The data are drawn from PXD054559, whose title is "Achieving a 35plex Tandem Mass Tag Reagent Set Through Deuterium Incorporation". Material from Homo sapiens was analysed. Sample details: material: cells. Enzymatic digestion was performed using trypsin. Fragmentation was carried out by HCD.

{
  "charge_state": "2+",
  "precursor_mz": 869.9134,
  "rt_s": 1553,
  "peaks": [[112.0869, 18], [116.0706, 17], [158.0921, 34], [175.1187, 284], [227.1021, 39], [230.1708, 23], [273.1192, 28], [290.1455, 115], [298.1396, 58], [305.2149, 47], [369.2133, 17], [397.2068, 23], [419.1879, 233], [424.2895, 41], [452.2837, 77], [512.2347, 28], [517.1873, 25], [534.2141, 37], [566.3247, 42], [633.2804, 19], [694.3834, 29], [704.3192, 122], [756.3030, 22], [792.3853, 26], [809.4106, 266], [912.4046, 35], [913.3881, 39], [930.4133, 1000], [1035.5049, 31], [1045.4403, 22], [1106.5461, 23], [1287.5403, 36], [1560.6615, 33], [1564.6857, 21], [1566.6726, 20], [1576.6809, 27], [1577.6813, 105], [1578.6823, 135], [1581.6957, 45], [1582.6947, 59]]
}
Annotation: 930.4133 -> y8, 175.1187 -> y1, 809.4106 -> b4, 419.1879 -> y3, 704.3192 -> y6, 290.1455 -> y2, 452.2837 -> b1, 298.1396 -> int. PEA, 305.2149 -> cleaved tag, 566.3247 -> b2, 424.2895 -> a1, 227.1021 -> int. PE, 913.3881 -> y8-NH3, 534.2141 -> y4, 1287.5403 -> y11, 912.4046 -> y8-H2O, 158.0921 -> y1-NH3, 1035.5049 -> b6, 694.3834 -> b3, 273.1192 -> y2-NH3, 512.2347 -> int. PEAVD, 792.3853 -> b4-NH3, 517.1873 -> y4-NH3, 397.2068 -> int. PEAV, 1106.5461 -> b7, 1045.4403 -> y9, 633.2804 -> y5, 112.0869 -> imm R-NH3
Top hit: (tmtpro)-FNQDPEAVDEDR
P(correct): 0.99
Precursor mass error: -0.5 ppm | Share of listed intensity explained: 84% | Neutral mass: 1737.812 Da